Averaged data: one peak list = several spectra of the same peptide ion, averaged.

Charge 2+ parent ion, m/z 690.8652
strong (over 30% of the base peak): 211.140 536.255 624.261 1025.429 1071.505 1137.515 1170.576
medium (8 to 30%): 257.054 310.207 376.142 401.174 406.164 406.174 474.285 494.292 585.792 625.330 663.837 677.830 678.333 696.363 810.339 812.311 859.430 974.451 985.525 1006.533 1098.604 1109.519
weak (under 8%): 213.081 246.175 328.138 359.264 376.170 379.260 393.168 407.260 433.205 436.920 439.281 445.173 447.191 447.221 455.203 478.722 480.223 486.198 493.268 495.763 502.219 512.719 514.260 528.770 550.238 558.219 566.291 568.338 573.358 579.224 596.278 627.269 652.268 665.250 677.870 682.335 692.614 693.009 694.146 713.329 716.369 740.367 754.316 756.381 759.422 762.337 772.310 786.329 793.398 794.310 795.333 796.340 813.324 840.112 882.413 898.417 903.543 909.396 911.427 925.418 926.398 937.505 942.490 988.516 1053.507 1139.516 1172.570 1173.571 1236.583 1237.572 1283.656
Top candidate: PLVPDYAMSFIK [confident, 99%]
Molecular formula: C66H101N13O17S
Matched intensity: 38%
Cleavages seen: 9 of 11
Order not fixed by the main ion series: F10-K12
Interpreted peaks: 494.292 = y4; 625.330 = y5; 696.363 = y6; 859.430 = y7; 1071.505 = y9; 536.255 = y9^2+; 1170.576 = y10; 585.792 = y10^2+; 1283.656 = y11; 211.140 = b2; 310.207 = b3; 407.260 = b4; 756.381 = b7; 974.451 = b9; 478.722 = y8-H2O^2+; 1053.507 = y9-H2O; 379.260 = a4; 682.335 = parent-NH3^2+; 376.142 = internal PDY; 665.250 = internal PDYAMS

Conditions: The sample under study is from Zea mays. Which fragmentation method? CID.